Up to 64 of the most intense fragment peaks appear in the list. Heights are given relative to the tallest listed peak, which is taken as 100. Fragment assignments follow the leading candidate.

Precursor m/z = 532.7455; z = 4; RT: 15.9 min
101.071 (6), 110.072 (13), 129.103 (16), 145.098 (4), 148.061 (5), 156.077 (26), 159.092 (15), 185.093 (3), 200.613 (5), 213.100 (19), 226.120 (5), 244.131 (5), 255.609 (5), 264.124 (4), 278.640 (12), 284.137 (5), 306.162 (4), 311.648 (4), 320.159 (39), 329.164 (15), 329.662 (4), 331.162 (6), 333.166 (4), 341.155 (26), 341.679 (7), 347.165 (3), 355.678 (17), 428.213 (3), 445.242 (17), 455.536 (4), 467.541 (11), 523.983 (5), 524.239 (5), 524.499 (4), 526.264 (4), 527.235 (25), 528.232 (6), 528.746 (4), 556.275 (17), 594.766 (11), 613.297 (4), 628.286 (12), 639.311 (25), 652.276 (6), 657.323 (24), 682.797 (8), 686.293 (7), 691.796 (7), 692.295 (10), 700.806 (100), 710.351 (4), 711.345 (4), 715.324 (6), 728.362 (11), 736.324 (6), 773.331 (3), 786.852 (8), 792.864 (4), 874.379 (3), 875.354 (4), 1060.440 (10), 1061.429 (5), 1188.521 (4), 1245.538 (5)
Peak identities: y(1) +H (156.08); y(2) +G (213.10); y(3) +A (284.14); y(4) +G (341.16); y(5) +W (527.24); y(5)++ (264.12); y(6) +T (628.29); y(7) +S (715.32); y(8) +C(+57.02) (875.35); y(10) +GQ (1060.44); y(11) +K (1188.52); y(11)++ (594.77); y(12)++ +D (652.28); y(13)++ +P (700.81); y(13)+++ (467.54); y(14)++ +A (736.32); y(15)++ +T (786.85); b(2) +KD (244.13); b(3) +S (331.16); b(4) +P (428.21); b(5) +Q (556.28); b(5)++ (278.64); b(6) +T (657.32); b(6)++ (329.16); b(7) +A (728.36); y(13)-H2O++ (691.80); y(13)-NH3++ (692.30); b(2)-H2O (226.12); b(6)-H2O (639.31); b(6)-H2O++ (320.16); b(7)-H2O (710.35); b(7)-H2O++ (355.68); b(10)-NH3++ (526.26); b(15)-NH3++ (792.86); prec-H2O++++ (528.23); int(SP) (185.09); int(PDKGQC(+57.02)) (686.29); immonium Q (101.07); immonium H (110.07); immonium W (159.09)
Best hit: KDSPQTAPDKGQC(+57.02)STWGAGH 0.99
Cleavages seen: 17 of 19; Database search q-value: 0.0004; Source protein: Mucin-6 (MUC6, Q6W4X9); Organism: Homo sapiens; Measured neutral mass: 2126.953 Da; Order not fixed by the main ion series: K1-D2, G11-Q12

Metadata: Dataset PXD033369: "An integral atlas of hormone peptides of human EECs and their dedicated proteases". The sample material stems from Homo sapiens. Take into account that no protease digestion was applied to these peptides. Data were collected on Orbitrap Exploris 480.